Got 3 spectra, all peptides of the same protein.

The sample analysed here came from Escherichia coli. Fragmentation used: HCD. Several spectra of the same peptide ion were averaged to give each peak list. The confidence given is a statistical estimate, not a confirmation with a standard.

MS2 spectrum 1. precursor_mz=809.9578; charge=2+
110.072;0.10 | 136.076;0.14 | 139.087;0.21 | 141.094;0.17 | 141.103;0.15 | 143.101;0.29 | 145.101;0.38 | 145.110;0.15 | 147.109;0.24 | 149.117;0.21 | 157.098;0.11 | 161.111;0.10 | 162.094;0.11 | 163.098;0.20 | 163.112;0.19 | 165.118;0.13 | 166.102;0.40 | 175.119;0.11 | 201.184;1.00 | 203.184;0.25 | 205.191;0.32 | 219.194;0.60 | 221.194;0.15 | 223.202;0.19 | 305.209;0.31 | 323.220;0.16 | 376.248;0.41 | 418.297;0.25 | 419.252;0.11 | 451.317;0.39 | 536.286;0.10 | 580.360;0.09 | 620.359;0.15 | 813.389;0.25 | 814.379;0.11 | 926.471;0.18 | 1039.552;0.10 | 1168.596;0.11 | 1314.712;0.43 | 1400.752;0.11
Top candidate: [iTRAQ8plex]-AC[Carbamidomethyl]YNLLEK[iTRAQ8plex], high, 99%
Peak labels: b1 (376.248), y1 (451.317), whole tag (305.209), b4 (813.389), b5 (926.471), immonium Y (136.076), b7 (1168.596), b4 iso1 (814.379), b2 (536.286), b6 (1039.552), y2 (580.360)

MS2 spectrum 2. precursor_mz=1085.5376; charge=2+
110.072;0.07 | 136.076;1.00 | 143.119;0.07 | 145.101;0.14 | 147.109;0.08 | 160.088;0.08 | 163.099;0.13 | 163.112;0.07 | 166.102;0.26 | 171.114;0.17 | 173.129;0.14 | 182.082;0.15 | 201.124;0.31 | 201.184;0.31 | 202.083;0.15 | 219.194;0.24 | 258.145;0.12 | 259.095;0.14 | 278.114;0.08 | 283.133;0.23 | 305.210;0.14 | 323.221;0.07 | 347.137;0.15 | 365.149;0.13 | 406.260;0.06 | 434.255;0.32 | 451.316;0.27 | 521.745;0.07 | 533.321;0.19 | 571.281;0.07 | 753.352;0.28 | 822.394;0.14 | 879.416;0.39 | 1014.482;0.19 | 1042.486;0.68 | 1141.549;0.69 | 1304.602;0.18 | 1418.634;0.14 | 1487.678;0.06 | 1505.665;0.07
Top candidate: [iTRAQ8plex]-EVC[Carbamidomethyl]EGYVYNSIGIVTY, high, 99%
Peak labels: immonium Y (136.076), b7 (1141.549), b6 (1042.486), b5 (879.416), b1 (434.255), int. SI (201.124), y2 (283.133), a6 (1014.482), b2 (533.321), b8 (1304.602), int. IG (171.114), int. YNS-H2O (347.137), int. NS (202.083), y1 (182.082), whole tag (305.210), b4 (822.394), b9 (1418.634), int. SI-CO (173.129), int. YNS (365.149), int. SIG (258.145), int. YN (278.114), int. IG-CO (143.119), b10 (1505.665), b10-H2O (1487.678), a1 (406.260)

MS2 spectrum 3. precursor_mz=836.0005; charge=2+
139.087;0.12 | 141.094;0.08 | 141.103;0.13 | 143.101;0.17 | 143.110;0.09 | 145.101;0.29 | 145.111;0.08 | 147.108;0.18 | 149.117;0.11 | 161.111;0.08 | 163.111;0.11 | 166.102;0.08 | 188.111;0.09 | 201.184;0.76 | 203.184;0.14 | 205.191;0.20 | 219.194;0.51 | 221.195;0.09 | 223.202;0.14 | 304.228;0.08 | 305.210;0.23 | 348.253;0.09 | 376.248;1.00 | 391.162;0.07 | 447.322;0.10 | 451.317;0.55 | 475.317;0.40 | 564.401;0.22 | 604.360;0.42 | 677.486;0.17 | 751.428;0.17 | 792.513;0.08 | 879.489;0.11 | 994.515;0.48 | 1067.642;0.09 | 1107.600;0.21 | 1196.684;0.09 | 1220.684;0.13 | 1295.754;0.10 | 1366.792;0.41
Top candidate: [iTRAQ8plex]-AVEFQDILK[iTRAQ8plex], high, 99%
Peak labels: b1 (376.248), y1 (451.317), b6 (994.515), b3 (604.360), b2 (475.317), whole tag (305.210), y2 (564.401), b7 (1107.600), y3 (677.486), b4 (751.428), b8 (1220.684), b5 (879.489), a2 (447.322), y8 (1295.754), y7 (1196.684), a1 (348.253), y6 (1067.642), y4 (792.513), int. FQD (391.162)

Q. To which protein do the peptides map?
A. Aspartate ammonia-lyase (aspA, P0AC38).

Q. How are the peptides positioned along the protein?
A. AVEFQDILK (178-186), ACYNLLEK (382-389), EVCEGYVYNSIGIVTY (399-414).

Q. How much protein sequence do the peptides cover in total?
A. The protein has 478 residues and they cover 33 of them (7%).